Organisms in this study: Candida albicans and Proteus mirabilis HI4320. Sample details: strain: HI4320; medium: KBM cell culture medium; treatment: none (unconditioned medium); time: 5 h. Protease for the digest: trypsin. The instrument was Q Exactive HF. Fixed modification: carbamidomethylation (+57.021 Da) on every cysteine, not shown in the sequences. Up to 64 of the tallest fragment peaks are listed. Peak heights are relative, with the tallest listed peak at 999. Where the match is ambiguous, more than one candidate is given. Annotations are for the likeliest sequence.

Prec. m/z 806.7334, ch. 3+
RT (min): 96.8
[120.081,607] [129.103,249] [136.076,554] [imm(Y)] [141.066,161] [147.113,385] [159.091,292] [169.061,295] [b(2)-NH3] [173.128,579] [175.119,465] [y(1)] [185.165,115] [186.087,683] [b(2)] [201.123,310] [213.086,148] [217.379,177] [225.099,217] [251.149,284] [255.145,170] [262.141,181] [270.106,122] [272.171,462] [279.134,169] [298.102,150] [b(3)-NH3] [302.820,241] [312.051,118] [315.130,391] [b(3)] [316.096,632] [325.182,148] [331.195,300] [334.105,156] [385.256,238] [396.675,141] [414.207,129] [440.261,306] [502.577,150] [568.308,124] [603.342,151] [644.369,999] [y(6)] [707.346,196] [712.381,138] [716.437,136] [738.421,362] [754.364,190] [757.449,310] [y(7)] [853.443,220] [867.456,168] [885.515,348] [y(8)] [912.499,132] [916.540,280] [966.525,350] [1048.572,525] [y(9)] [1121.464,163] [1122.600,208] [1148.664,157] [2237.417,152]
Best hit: ANELMSHSYSHLYQLPTTGLR
Posterior probability: 90%
Molecular formula: C106H164N30O33S | Error: -0.6 ppm | Intensity explained: 31% | Precursor neutral mass: 2417.178 Da | Residues the ladder does not order: A1-N2, L4-L12, P16-L20